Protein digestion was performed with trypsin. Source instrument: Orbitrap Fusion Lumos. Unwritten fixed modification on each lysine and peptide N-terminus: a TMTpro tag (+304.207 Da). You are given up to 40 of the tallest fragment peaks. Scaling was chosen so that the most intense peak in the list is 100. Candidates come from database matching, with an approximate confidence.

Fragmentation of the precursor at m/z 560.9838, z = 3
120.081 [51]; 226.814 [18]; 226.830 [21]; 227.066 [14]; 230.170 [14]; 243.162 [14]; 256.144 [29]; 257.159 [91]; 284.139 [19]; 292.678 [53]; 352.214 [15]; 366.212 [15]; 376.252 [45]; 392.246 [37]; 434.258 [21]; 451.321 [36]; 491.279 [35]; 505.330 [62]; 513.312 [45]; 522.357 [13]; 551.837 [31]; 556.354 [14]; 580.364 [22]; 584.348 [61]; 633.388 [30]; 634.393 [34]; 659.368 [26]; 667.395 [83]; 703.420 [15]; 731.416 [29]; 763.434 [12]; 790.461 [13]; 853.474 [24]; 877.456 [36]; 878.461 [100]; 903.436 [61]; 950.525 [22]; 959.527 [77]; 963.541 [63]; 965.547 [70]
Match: AHAFPWSEK (confidence 0.99)
PTMs: only the fixed ones
Formula: C67[13C]14H119N15[15N]4O19
Monoisotopic mass: 1679.9281 Da
Precursor error: +0.9 ppm
Share of listed intensity explained: 45%
Cleavages seen: 8 of 8
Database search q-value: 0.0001
Interpreted peaks: y1 (451.321) | y2 (580.364) | y3 (667.395) | y4 (853.474) | y5 (950.525) | b1 (376.252) | b2 (513.312) | b2^2 (257.159) | b3 (584.348) | b3^2 (292.678) | b4 (731.416) | b4^2 (366.212) | a3 (556.354) | a4 (703.420) | internal PW-28 (256.144) | internal PW (284.139) | imm F (120.081)